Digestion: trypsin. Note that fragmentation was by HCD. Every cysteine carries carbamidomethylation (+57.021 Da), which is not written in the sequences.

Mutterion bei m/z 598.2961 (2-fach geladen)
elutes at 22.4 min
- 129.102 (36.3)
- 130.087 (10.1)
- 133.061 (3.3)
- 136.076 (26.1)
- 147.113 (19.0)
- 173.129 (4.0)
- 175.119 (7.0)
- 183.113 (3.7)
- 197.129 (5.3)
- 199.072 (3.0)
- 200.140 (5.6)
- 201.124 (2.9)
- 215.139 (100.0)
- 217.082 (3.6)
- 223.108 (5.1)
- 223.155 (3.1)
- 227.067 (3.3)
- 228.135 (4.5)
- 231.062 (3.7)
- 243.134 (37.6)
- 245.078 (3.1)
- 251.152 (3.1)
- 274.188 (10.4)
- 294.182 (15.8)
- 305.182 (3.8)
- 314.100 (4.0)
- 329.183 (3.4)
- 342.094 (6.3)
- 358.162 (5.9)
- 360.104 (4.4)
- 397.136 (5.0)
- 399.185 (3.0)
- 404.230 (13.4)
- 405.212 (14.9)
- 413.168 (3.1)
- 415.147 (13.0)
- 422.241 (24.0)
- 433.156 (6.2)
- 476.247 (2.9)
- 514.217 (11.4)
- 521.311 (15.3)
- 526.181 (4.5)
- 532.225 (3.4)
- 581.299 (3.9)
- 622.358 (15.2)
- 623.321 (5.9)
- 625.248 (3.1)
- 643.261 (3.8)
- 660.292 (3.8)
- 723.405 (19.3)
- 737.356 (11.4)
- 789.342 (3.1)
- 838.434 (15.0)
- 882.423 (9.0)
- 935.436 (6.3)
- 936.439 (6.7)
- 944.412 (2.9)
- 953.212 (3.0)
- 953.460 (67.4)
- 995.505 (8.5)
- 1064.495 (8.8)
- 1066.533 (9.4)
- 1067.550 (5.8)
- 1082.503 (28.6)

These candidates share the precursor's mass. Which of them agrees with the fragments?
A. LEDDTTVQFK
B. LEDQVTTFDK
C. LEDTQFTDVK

The answer is A, LEDDTTVQFK. Ion matches (b and y): 11 for A, 6 for B and 6 for C.

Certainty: 0.99
Identified fragments: 129.10 y1-18, 130.09 y1-17, 147.11 y1, 173.13 TV-28 internal, 183.11 TV-18 internal, 199.07 DT-18 internal, 200.14 VQ-28 internal, 201.12 TV internal, 215.14 a2, 217.08 DT internal, 227.07 ED-18 internal, 228.14 VQ internal, 231.06 DD internal, 243.13 b2, 245.08 ED internal, 294.18 y2, 329.18 TVQ internal, 342.09 EDD-18 internal, 358.16 b3, 360.10 EDD internal, 404.23 y3-18, 405.21 y3-17, 422.24 y3, 433.16 DDTT internal, 521.31 y4, 622.36 y5, 723.41 y6, 838.43 y7, 936.44 y8-17, 953.46 y8, 1064.50 y9-18, 1082.50 y9